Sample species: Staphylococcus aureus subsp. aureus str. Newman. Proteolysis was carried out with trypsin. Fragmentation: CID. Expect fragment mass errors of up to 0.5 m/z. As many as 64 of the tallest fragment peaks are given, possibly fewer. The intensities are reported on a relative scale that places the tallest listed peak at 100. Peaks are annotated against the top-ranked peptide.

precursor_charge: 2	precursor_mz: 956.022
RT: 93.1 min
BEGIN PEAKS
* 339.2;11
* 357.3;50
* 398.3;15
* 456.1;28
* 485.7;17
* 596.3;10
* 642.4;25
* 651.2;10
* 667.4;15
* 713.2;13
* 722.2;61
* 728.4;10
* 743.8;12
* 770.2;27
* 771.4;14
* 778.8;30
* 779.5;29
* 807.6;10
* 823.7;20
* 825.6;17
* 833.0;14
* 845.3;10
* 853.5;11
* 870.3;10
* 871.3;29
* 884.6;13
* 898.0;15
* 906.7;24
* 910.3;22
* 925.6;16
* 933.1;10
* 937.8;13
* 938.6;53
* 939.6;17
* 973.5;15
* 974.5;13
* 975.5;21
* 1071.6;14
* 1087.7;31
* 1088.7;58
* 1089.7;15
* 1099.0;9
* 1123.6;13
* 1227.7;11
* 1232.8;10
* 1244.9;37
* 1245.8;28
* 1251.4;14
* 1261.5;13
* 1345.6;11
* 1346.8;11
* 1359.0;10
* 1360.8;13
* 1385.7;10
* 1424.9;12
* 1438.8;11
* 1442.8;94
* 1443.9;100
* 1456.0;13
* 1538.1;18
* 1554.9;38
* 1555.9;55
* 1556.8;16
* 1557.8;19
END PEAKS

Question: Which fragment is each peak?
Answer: y3 at 357.3, y4 at 456.1, y6 at 642.4, y10 at 1071.6, y12 at 1345.6, y13 at 1442.8, y13²⁺ at 722.2, b15 at 1554.9, y3-H2O at 339.2, b11-H2O at 1123.6, b14-NH3 at 1438.8, y13 iso1 at 1443.9

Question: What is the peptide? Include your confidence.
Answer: {"GIIANPNC[Carbamidomethyl]STIQSVVPLK": "98%"}

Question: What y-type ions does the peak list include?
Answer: y3, y4, y6, y10, y12 and y13.

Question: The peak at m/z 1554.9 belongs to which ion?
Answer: The ion observed at m/z 1554.9 is b15. It represents the first 15 residues (GIIANPNCSTIQSVV), charge 1+.

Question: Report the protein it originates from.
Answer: Aspartate-semialdehyde dehydrogenase (asd, A0A0H3KGC8), residues 119 to 136.

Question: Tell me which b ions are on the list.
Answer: b15.